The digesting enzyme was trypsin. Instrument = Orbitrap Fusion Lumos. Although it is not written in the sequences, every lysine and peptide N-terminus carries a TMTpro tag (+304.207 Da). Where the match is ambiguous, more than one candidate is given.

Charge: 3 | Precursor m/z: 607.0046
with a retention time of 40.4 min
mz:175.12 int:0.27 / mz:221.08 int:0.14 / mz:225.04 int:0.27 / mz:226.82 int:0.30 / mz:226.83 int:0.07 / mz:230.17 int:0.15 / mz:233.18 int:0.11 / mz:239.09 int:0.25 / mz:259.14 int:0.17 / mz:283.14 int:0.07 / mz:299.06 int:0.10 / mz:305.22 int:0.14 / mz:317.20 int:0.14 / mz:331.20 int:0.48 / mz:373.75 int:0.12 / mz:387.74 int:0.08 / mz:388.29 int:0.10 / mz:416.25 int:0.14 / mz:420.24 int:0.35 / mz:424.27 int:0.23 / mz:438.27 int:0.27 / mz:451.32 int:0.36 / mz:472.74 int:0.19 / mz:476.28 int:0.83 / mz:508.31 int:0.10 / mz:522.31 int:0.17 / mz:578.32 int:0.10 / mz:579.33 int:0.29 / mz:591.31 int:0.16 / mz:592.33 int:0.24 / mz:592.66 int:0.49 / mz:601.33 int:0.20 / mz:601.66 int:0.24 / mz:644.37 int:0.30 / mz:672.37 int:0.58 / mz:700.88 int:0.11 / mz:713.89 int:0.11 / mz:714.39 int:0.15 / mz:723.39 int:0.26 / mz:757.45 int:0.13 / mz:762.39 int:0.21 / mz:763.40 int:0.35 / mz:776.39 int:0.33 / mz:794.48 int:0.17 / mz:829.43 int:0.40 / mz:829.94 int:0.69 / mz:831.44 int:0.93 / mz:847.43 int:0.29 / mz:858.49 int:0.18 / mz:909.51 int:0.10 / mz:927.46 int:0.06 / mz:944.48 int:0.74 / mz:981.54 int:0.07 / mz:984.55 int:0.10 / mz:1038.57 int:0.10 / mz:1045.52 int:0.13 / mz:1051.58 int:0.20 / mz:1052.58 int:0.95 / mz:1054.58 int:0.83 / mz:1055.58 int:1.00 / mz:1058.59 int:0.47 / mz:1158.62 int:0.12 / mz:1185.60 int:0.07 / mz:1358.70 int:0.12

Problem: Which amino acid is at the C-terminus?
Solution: R = arginine.

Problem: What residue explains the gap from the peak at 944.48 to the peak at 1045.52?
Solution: Observed difference: 101.04. Matching residue: threonine (T). Residue mass: 101.05.

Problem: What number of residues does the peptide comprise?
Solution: 14 residues.

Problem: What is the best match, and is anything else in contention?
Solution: RAEITPANADTVTR (0.99)

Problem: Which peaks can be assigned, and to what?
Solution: 175.12 is y1, 259.14 is y2-17, 283.14 is internal PAN, 305.22 is whole tag, 331.20 is b3^2, 387.74 is b4^2, 438.27 is b5^2, 472.74 is y9^2, 476.28 is y4, 522.31 is b7^2, 579.33 is b8^2, 591.31 is y5, 601.33 is p-17^3, 601.66 is p-17^3 iso1, 644.37 is b3-17, 672.37 is b10^2, 713.89 is b11-18^2, 714.39 is b11-18^2 iso1, 757.45 is b4-17, 776.39 is y7, 847.43 is y8, 858.49 is b5-17, 927.46 is y9-17, 944.48 is y9, 1045.52 is y10, 1158.62 is y11, 1358.70 is y13